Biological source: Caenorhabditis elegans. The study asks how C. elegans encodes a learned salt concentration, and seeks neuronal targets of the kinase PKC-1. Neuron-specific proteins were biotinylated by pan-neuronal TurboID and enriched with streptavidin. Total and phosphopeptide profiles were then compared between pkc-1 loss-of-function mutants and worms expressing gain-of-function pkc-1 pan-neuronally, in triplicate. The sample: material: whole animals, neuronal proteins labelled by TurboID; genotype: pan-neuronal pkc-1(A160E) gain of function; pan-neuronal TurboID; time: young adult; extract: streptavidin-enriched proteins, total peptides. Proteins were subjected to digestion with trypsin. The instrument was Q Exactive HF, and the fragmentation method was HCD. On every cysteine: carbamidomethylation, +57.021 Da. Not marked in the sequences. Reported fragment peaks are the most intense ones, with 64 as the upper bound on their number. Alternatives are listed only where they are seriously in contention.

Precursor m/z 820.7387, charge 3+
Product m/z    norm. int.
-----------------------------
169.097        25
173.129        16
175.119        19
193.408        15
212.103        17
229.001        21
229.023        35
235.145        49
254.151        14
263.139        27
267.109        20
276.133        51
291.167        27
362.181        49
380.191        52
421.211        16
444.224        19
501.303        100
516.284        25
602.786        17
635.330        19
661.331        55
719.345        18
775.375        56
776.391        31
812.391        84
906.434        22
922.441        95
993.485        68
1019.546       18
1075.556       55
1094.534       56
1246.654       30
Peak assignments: 169.097 [internal-PA], 235.145 [a2], 263.139 [b2], 276.133 [internal-FQ], 291.167 [y3], 421.211 [b4], 444.224 [internal-PAFQ], 501.303 [y5], 516.284 [b5-H2O], 602.786 [y11-H2O 2+], 661.331 [y6], 775.375 [y7], 776.391 [b7], 906.434 [b8-NH3], 922.441 [y8], 993.485 [y9], 1094.534 [y10]
Likeliest peptide: VYGTIQNFPAFQTAFNCPLGSK
Est. probability: 0.90
Other possibilities: nothing close
Precursor error: -0.0 ppm; Share of listed intensity explained: 61%; Cleavages seen: 10 of 21; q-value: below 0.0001; Protein: Peptidase_M13_N domain-containing protein (nep-17, O45569); Protein positions: 1552-1573